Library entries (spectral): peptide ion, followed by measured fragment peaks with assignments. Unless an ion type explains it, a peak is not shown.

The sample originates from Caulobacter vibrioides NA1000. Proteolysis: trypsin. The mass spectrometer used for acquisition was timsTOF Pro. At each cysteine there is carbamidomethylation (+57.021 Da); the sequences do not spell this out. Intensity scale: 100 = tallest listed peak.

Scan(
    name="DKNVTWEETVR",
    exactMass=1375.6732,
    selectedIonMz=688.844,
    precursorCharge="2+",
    MZ=[226.118,244.125,340.162,341.147,342.214,358.174,375.237,429.244,440.214,457.241,504.277,541.263,633.318,744.372,819.397,920.446,1019.519,1115.558,1133.554,1261.651,1376.683],
    abundance=[3,5,5,2,3,5,3,3,7,9,6,2,9,1,22,30,17,7,21,13,100],
    ion=["b2-H2O","b2","b3-H2O","b3-NH3","int KNV","b3","y3","a4","b4-NH3","b4","y4","b5-NH3","y5","b6","y6","y7","y8","y9-H2O","y9","y10","p"]
)
Probability: 99%